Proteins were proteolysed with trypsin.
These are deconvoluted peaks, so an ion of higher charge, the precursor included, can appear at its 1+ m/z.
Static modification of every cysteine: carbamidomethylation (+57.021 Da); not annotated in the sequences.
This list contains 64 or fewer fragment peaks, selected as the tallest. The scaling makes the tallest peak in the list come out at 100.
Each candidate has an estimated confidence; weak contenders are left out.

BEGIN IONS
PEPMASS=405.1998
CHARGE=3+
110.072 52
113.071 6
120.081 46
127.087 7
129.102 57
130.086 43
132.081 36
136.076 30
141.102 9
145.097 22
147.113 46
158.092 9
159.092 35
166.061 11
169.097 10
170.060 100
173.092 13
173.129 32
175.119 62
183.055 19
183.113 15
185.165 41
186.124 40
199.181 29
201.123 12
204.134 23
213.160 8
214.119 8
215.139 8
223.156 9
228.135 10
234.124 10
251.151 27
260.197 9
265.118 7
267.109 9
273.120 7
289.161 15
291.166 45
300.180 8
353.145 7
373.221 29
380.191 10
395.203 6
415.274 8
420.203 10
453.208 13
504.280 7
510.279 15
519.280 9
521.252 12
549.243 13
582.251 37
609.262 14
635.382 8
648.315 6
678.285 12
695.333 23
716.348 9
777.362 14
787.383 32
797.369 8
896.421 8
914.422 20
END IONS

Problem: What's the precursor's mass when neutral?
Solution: That works out to 1212.578 Da: (m/z − 1.00728) × 3.

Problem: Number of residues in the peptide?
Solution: The peptide has 10 residues.

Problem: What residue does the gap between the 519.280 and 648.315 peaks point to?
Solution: The spacing of 129.035 matches glutamate (E), whose residue mass is 129.043.

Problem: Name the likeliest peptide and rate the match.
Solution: WLHEEIDSGK, probability 99%

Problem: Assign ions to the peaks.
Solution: imm(H) = 110.07, y(1)-H2O = 129.10, y(1)-NH3 = 130.09, y(1) = 147.11, imm(W) = 159.09, y(2)-H2O = 186.12, y(2) = 204.13, y(3) = 291.17, int LHE = 380.19, b(7)-H2O²⁺ = 453.21, y(5) = 519.28, y(6) = 648.32, y(7) = 777.36, y(8) = 914.42